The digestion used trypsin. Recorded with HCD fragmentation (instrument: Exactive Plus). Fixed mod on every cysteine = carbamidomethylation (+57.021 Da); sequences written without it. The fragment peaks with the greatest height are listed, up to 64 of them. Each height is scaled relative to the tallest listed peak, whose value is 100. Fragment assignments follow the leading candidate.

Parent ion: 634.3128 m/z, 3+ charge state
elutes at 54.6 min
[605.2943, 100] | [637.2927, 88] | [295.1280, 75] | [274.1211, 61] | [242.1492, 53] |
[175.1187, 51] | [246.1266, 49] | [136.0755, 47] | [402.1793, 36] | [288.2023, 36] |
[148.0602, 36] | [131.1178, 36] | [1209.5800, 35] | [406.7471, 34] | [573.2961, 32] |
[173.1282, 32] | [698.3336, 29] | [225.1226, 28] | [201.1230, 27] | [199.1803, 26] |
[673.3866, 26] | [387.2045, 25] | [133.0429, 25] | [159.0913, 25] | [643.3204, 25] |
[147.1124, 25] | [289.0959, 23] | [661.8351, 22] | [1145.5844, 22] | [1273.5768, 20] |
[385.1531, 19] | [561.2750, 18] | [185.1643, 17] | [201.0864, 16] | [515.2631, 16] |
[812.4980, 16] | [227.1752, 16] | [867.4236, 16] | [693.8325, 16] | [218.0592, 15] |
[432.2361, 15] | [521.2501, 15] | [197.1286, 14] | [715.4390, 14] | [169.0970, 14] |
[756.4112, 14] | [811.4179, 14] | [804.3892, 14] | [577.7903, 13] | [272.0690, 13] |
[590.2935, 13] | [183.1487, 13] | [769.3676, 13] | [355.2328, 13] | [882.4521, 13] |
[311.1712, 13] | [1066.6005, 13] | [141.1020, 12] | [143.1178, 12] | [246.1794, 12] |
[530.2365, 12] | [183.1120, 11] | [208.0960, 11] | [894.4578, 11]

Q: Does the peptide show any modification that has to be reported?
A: Yes, it has oxidation on M8 and oxidation on M9.

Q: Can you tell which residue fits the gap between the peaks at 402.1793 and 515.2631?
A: The distance between the peaks is 113.0838, which fits the residue mass of leucine or isoleucine (L/I), 113.0841.

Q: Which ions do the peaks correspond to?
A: 133.0429 (immonium C(cam)), 159.0913 (immonium W), 175.1187 (y1), 225.1226 (b2-NH3), 242.1492 (b2), 385.1531 (b3-NH3), 387.2045 (int CLL), 402.1793 (b3), 432.2361 (y3), 515.2631 (b4), 561.2750 (y4), 605.2943 (y10-CH4SO^2), 637.2927 (y10^2), 661.8351 (y11-CH4SO^2), 693.8325 (y11^2), 698.3336 (y5), 811.4179 (y6), 894.4578 (y7-CH4SO), 1209.5800 (y10-CH4SO), 1273.5768 (y10)

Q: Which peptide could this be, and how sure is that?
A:
1) LQCLLPAM[Oxidation]M[Oxidation]LHEAWR: firm, 99%

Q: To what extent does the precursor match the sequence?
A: Compared with the calculated m/z (634.3125), the error amounts to +0.4 ppm.